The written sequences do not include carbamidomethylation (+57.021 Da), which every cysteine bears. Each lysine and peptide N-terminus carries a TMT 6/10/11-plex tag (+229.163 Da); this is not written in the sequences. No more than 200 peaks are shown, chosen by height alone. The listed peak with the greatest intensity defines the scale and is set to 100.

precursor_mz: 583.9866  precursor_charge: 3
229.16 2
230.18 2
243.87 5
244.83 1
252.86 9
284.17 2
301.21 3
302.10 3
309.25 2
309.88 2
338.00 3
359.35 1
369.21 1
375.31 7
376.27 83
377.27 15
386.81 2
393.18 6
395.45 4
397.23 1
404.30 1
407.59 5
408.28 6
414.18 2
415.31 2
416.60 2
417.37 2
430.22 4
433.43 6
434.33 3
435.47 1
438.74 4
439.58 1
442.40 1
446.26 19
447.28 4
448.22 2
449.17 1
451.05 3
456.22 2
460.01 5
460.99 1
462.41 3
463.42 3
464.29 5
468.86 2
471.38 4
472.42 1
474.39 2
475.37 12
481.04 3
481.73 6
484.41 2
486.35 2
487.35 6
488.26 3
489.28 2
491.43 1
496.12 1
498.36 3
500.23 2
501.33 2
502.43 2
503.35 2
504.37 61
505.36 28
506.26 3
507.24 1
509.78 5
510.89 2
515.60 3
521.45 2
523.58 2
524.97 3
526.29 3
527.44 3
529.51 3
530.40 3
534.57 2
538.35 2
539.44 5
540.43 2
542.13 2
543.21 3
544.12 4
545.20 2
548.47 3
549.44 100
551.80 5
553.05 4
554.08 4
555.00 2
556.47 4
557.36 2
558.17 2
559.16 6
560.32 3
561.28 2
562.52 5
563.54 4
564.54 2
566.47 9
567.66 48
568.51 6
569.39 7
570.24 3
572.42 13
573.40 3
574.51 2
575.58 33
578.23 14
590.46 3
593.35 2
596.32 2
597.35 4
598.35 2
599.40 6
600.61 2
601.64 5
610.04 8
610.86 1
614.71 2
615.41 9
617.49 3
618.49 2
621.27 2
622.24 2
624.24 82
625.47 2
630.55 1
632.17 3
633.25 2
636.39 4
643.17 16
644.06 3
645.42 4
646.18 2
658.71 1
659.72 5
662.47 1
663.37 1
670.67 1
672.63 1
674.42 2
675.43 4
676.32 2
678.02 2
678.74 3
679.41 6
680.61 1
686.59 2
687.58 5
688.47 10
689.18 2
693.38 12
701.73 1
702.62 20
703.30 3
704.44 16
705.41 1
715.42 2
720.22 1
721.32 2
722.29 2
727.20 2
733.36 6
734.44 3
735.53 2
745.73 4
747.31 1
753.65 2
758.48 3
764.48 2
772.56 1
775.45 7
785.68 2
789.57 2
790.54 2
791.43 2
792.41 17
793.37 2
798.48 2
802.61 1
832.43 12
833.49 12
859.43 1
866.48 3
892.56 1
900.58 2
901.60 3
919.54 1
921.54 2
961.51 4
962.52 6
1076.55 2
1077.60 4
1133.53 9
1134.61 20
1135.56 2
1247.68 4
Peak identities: 376.27 y1, 504.37 y2, 252.86 y2(2+), 617.49 y3, 674.42 y4, 446.26 b2, 733.36 b4, 832.43 b5, 961.51 b6, 1076.55 b7, 1133.53 b8, 567.66 b8(2+), 624.24 b9(2+), 578.23 precursor-18(3+), 377.27 y1+i, 447.28 b2+i, 505.36 y2+i, 734.44 b4+i
Best match: TDWTVEDGLQK
Probability: 99%
Formula: C72[13C]8H126N16[15N]2O25; Monoisotopic mass: 1748.9351 Da; Precursor error: +1.7 ppm; Explained intensity: 34%; Bond coverage: 8 of 10; Protein match: BLOC-2 complex member HPS3 (HPS3, Q969F9); Protein positions: 591-601; Measured neutral mass: 1748.938 Da

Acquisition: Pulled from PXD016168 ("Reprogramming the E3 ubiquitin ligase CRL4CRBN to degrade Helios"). The sample comes from Homo sapiens. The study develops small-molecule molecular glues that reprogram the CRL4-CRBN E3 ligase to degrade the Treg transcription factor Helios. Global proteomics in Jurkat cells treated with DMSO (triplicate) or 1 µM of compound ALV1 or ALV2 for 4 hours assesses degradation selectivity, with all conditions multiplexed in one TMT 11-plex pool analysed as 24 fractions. Experimental condition: run type: fraction series; strain: Jurkat; material: cells; health: T-cell acute lymphoblastic leukemia cell line; time: 4 hours; tmt channels: vehicle (DMSO) x3, ALV1 1 µM, ALV2 1 µM; fraction: 9. The proteins were cleaved with trypsin. Fragmentation: CID; instrument: Orbitrap Fusion Lumos. Fragment tolerance: 0.5 m/z.